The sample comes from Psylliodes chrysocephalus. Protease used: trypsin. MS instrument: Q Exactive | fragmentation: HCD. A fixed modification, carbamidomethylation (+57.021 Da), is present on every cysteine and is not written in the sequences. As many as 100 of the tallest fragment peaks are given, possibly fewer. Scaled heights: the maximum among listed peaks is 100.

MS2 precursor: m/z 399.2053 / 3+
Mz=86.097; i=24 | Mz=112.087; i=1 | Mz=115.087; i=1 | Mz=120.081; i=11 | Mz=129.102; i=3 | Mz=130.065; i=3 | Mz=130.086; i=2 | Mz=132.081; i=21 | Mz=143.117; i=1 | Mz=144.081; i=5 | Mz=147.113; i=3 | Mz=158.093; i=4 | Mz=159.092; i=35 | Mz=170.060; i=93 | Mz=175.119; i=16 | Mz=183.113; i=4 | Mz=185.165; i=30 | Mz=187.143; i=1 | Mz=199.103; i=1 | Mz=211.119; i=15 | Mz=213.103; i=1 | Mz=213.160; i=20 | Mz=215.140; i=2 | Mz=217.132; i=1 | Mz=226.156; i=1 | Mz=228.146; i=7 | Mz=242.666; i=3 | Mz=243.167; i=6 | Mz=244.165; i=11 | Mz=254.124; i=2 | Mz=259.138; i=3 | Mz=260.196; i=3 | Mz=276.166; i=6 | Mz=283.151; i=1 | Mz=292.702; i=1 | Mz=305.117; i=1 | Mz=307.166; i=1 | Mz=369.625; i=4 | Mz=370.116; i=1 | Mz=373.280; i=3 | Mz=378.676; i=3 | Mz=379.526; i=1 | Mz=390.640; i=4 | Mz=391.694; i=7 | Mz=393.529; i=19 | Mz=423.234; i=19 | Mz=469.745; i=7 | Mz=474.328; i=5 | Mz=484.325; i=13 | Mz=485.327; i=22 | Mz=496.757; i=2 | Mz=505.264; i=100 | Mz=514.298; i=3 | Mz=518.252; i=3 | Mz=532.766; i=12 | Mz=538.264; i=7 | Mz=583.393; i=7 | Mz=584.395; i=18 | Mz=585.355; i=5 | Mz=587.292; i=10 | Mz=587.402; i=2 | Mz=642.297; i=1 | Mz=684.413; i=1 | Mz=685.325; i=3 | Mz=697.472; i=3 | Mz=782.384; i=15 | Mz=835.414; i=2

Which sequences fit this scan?
WARPFDFTR
ID confidence: 0.99
Next best: none

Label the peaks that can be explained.
112.087 immonium R-NH3
120.081 immonium F
158.093 y1-NH3
159.092 immonium W
175.119 y1
199.103 b3-NH3++
259.138 y2-NH3
276.166 y2
378.676 b6-NH3++
391.694 y6++
393.529 p-NH3+++
423.234 y3
469.745 y7++
496.757 y8-NH3++
505.264 y8++
538.264 y4
685.325 y5
782.384 y6

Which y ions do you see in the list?
y1, y2, y3, y4, y5, y6, y7 and y8.

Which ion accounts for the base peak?
m/z 505.264 is y8++: the last 8 residues (ARPFDFTR), charge 2+.

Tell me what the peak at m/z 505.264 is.
Peak at m/z 505.264, assigned y8++: the last 8 residues (ARPFDFTR), charge 2+.

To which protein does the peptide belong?
Serpin domain-containing protein (PSYICH_LOCUS5996, A0A9P0CN97), residues 193 to 201.